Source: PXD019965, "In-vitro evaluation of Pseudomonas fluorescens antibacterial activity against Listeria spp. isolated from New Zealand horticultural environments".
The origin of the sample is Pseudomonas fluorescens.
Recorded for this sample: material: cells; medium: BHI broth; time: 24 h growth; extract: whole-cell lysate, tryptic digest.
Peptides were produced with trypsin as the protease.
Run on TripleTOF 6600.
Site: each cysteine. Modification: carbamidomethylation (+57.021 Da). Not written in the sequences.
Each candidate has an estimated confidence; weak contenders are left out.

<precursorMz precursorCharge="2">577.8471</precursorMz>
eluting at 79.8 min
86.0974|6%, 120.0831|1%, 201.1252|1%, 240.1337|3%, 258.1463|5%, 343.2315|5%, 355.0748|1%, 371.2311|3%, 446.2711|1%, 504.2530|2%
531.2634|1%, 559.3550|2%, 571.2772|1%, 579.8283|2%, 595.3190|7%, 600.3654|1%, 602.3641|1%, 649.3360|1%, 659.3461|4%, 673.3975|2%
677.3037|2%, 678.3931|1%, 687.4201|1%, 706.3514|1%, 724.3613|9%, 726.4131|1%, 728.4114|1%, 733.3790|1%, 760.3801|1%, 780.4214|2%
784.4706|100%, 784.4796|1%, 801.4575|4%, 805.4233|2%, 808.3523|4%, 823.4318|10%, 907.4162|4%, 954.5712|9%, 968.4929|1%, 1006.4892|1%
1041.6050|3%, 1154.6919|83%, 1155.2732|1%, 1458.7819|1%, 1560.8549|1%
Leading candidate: LSGLPQLLSAR
Estimated confidence: almost certain
Mods: none | Calculated mass: 1153.6819 Da | Precursor error: -2.0 ppm | Share of listed intensity explained: 73% | Backbone bonds with an ion: 7 of 10 | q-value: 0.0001 | Measured neutral mass: 1153.680 Da | Residues whose order the peaks leave open: L8-R11
Assigned peaks:
86.0974|6% <imm L/I>, 120.0831|1% <?>, 201.1252|1% <b2>, 240.1337|3% <b3-H2O>, 258.1463|5% <b3>, 343.2315|5% <?>, 355.0748|1% <?>, 371.2311|3% <b4>, 446.2711|1% <y4>, 504.2530|2% <?>
531.2634|1% <?>, 559.3550|2% <y5>, 571.2772|1% <?>, 579.8283|2% <?>, 595.3190|7% <?>, 600.3654|1% <?>, 602.3641|1% <?>, 649.3360|1% <?>, 659.3461|4% <?>, 673.3975|2% <?>
677.3037|2% <?>, 678.3931|1% <?>, 687.4201|1% <y6>, 706.3514|1% <?>, 724.3613|9% <?>, 726.4131|1% <?>, 728.4114|1% <?>, 733.3790|1% <?>, 760.3801|1% <?>, 780.4214|2% <?>
784.4706|100% <y7>, 784.4796|1% <?>, 801.4575|4% <?>, 805.4233|2% <?>, 808.3523|4% <?>, 823.4318|10% <?>, 907.4162|4% <?>, 954.5712|9% <y9>, 968.4929|1% <?>, 1006.4892|1% <?>
1041.6050|3% <y10>, 1154.6919|83% <prec>, 1155.2732|1% <?>, 1458.7819|1% <?>, 1560.8549|1% <?>